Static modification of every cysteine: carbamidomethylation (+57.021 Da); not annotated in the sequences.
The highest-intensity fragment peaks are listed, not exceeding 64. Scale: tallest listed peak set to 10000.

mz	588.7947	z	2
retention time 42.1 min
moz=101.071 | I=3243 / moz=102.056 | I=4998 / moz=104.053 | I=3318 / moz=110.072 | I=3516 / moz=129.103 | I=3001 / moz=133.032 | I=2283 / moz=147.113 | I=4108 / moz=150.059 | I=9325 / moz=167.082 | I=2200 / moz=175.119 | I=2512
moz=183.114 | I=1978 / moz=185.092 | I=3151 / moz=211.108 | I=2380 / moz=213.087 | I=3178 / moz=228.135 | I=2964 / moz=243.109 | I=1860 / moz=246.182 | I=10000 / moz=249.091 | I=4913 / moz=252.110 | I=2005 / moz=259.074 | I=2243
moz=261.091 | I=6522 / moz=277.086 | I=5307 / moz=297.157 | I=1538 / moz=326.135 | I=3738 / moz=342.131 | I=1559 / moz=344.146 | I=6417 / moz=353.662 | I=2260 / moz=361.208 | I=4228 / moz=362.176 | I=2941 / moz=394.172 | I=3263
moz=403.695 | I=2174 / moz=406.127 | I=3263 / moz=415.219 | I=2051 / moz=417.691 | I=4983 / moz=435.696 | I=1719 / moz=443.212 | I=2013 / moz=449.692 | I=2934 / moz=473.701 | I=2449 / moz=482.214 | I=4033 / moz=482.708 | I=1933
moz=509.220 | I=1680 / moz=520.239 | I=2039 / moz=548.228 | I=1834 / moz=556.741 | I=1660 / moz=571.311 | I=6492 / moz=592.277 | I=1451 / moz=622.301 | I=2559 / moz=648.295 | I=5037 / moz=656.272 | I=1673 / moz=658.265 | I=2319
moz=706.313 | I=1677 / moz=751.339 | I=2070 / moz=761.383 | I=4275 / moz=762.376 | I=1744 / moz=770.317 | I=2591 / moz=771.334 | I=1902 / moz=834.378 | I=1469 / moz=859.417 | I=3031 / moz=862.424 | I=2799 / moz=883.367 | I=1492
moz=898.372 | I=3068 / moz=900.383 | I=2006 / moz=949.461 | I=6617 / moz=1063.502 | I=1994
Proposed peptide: LNSTIQETDR (very strong)
Calculated mass: 1175.5782 Da
Error: -2.9 ppm
Explained intensity: 20%
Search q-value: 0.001
Protein's organism: Gallus gallus
Observed mass: 1175.575 Da
Order not fixed by the main ion series: E7-D9
Ion assignments: 101.07 -> Imm-Q | 102.06 -> Imm-E | 175.12 -> y1 | 211.11 -> b2-NH3 | 228.14 -> b2 | 297.16 -> b3-H2O | 520.24 -> y4 | 648.30 -> y5 | 761.38 -> y6 | 862.42 -> y7 | 949.46 -> y8 | 1063.50 -> y9

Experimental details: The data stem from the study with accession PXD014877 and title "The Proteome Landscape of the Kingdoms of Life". Recorded for this sample: organism: Gallus gallus; fraction: high-pH fraction 7. The sample was digested using trypsin. Peptides were fragmented with HCD and the spectra were recorded on Q Exactive.